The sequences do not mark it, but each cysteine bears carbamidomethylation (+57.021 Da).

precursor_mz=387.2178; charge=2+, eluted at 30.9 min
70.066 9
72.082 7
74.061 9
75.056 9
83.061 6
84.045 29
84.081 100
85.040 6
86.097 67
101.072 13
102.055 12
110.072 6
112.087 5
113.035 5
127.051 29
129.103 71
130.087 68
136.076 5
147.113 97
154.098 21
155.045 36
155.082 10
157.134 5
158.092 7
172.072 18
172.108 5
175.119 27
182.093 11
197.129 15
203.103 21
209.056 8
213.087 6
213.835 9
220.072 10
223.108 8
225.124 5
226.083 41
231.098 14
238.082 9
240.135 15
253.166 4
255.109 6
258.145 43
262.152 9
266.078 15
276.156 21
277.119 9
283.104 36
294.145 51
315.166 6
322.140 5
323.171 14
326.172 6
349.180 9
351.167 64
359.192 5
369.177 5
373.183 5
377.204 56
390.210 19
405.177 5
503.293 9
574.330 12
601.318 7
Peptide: QAALQSR
Conf.: high, 90%
Not ruled out: none
Calculated mass: 772.4192 Da; Error: +2.4 ppm; From protein: Chaperone protein ClpB (clpB, Q99VB5); Measured neutral mass: 772.421 Da; Order not shown by the fragments: Q1-A2
Fragment matches: 84.045: imm(Q-17), 86.097: imm(L/I), 101.072: a1, 112.087: imm(R-17), 158.092: y1-17, 172.108: a2, 175.119: y1, 182.093: b2-18, 262.152: y2, 373.183: y3-17, 390.210: y3, 503.293: y4, 574.330: y5

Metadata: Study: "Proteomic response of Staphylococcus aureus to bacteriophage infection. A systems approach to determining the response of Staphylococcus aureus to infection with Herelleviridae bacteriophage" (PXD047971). The sample was prepared from Staphylococcus aureus. Experimental condition: strain: SA191REV (sequence type 239); material: cells; medium: LB. Digested with trypsin. The experiment used Q Exactive HF as its mass spectrometer.